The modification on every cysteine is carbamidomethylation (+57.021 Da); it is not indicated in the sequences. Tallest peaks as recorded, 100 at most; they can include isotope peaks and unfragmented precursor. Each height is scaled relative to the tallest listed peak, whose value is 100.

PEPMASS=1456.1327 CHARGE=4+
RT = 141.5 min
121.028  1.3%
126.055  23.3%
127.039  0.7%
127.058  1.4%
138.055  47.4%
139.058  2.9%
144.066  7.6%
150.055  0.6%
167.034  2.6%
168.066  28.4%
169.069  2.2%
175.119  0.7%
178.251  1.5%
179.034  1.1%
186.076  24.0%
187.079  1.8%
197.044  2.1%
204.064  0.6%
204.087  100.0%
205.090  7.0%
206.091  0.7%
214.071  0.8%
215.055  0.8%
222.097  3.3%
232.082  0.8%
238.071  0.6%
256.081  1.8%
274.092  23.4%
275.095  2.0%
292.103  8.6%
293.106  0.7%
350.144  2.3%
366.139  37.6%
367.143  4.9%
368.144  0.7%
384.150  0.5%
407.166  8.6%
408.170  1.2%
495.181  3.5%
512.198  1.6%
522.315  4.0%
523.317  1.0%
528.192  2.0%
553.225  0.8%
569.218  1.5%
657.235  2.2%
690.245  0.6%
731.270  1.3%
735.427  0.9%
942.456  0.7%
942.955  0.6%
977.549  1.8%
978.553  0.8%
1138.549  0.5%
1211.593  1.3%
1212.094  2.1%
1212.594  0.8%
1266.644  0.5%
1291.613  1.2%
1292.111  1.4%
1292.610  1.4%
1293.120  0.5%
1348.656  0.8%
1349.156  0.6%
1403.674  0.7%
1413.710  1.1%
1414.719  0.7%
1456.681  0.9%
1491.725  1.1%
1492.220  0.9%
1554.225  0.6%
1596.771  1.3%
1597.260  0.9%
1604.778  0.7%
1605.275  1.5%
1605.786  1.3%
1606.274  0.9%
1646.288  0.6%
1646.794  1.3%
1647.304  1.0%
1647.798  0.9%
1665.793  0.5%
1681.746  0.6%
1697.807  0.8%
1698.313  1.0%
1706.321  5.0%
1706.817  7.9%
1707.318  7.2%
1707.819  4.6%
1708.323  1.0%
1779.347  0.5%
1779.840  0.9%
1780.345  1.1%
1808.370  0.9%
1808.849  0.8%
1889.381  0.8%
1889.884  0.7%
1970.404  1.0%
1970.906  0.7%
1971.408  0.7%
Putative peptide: unknown
Neutral mass: 5820.502 Da

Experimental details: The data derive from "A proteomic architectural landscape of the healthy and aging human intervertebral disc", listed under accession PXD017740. The sample was obtained from Homo sapiens. Pulverised disc tissue extracted with 4M GuHCl, ethanol precipitated, reduced/alkylated, trypsin/LysC digested, high-pH reversed-phase fractionated into 4 fractions; nanoLC C18 50 cm, Orbitrap Fusion Lumos, positive DDA, HCD, label-free MaxQuant LFQ. Sample conditions: material: intervertebral disc; extract: 4M guanidine hydrochloride extract, tryptic peptides; fraction: high pH reversed-phase fraction 2. Digestion: trypsin. Acquisition: HCD on Orbitrap Fusion Lumos.